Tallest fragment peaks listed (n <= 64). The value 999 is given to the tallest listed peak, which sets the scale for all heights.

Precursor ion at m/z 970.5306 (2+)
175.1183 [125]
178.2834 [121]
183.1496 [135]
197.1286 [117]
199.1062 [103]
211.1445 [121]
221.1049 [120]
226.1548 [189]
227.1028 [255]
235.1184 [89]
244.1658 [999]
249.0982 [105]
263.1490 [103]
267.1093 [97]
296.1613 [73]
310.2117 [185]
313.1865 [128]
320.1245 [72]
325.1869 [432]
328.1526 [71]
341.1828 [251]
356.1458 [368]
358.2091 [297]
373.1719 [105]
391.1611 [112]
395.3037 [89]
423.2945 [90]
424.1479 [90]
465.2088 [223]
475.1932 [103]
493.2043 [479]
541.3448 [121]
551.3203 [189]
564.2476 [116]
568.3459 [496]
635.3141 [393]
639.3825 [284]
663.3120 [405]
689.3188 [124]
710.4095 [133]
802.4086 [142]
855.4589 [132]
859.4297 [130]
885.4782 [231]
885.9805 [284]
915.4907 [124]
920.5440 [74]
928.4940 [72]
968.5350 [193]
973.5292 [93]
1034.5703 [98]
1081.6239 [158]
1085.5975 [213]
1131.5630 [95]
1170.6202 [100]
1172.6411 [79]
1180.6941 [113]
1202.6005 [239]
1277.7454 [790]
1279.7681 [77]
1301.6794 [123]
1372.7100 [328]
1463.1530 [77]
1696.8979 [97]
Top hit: VAPEEHPVVLTEAPLNPK - high, 98%
PTMs: none; Chemical formula: C88H142N22O27; Calculated monoisotopic mass: 1939.0415 Da; Matched intensity: 67%; Backbone bonds with an ion: 9 of 17; Neutral mass: 1939.047 Da; Residues whose order the peaks leave open: V1-A2, P3-H6, V9-T11, P14-L15, P17-K18
Marked peaks: internal PL-CO = 183.1496, internal PV = 197.1286, internal PE-CO = 199.1062, internal PL = 211.1445, y2-H2O = 226.1548, internal PE = 227.1028, internal HP = 235.1184, y2 = 244.1658, internal EH-H2O = 249.0982, internal EH = 267.1093, internal PLN = 325.1869, y3-NH3 = 341.1828, internal PEE = 356.1458, y3 = 358.2091, internal PEEH = 493.2043, y5-NH3 = 551.3203, y5 = 568.3459, a6 = 635.3141, y6 = 639.3825, b6 = 663.3120, b8 = 859.4297, y16^2 = 885.4782, y16^2 isotope = 885.9805, y10 = 1081.6239, b11 = 1172.6411, y11 = 1180.6941, y12 = 1277.7454, b12 = 1301.6794, b13 = 1372.7100, b16 = 1696.8979

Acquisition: Enzymatic digestion was performed using trypsin. Instrument = Orbitrap Fusion Lumos.